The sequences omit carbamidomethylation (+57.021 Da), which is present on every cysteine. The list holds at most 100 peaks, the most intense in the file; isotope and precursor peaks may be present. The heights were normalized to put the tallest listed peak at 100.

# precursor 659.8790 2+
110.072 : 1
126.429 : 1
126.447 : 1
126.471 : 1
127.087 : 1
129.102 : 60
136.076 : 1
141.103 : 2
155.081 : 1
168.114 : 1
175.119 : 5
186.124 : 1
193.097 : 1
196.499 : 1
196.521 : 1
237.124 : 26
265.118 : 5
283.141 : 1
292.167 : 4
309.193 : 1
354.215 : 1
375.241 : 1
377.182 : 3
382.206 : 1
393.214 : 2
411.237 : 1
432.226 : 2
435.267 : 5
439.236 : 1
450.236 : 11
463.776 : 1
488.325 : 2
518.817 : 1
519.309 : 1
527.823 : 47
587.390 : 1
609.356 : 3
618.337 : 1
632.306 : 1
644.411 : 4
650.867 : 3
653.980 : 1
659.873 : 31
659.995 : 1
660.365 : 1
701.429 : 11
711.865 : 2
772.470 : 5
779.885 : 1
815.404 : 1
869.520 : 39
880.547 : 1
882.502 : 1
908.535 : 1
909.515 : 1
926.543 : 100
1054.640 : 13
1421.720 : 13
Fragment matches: y1+ = 175.119, y3+ = 375.241, y4+ = 488.325, y5+ = 587.390, y6+ = 644.411, y7+ = 701.429, y8+ = 772.470, y9+ = 869.520, y9++ = 435.267, y10+ = 926.543, y10++ = 463.776, y11+ = 1054.640, y11++ = 527.823, y12++ = 609.356, b2+ = 265.118, b3+ = 393.214, b4+ = 450.236, y10-H2O+ = 908.535, y10-NH3+ = 909.515, y11-H2O++ = 518.817, y11-NH3++ = 519.309, b4-H2O+ = 432.226, a2+ = 237.124, int(GP-CO) = 127.087, int(GP) = 155.081, int(KG) = 186.124, int(GPAG) = 283.141, int(YK) = 292.167, int(KGPA) = 354.215, immonium Y = 136.076
Suggested sequence: TYKGPAGGVITVR (confidence 0.99)
Modified residues: none
Precursor mass error: +2.2 ppm
Share of listed intensity explained: 69%
Bond coverage: 11 of 12
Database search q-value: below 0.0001
Protein: Fatty acid synthase subunit beta (SMACR_00840, A0A8S8ZKQ6)
Residues: 847-859
Taxon: Sordaria macrospora
Neutral mass: 1317.743 Da

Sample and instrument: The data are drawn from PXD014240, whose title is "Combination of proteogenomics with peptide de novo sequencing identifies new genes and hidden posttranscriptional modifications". The sample originates from Sordaria macrospora. Recorded for this sample: strain: R19027 (wild type); genotype: wild type; genome: PRJNA391581; material: mycelium; time: 7 days; medium: BMM liquid medium; method: trypsin digestion, pH 8. Protease used: trypsin.